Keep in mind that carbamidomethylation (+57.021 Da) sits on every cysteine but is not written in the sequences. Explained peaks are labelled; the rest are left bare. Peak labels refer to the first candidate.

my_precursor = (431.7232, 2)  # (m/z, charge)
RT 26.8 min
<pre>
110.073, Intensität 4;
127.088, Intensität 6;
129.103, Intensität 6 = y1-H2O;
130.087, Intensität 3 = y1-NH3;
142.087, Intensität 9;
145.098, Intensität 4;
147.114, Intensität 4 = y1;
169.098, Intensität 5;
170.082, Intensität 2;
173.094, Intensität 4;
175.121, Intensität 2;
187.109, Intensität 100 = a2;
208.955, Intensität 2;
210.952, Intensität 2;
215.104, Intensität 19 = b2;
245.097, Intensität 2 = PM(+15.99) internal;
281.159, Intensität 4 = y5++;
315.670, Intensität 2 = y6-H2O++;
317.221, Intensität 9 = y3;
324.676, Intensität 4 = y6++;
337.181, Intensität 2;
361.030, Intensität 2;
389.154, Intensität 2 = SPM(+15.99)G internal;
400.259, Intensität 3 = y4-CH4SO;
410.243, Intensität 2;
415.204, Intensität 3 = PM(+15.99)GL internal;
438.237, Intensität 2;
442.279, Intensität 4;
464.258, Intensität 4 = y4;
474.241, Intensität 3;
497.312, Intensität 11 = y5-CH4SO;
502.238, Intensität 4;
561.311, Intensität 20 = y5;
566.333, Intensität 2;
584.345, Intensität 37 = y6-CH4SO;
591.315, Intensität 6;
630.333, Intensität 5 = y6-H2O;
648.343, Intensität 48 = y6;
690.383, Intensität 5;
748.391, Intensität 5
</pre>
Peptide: DVSPM(+15.99)GLK (secure, 99%)
Modified residues: oxidation on M5 | Calculated monoisotopic mass: 861.4266 Da | Mass error: +6.1 ppm | Matched intensity: 79% | Backbone bonds with an ion: 5 of 7 | From protein: Voltage-dependent calcium channel gamma-4 subunit (CACNG4, Q9UBN1) | Residues: 257-264 | Species: Homo sapiens | Precursor neutral mass: 861.432 Da | Order not fixed by the main ion series: D1-V2, G6-L7

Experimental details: The biological material was derived from Homo sapiens. enzyme=trypsin. Note that fragmentation was by HCD.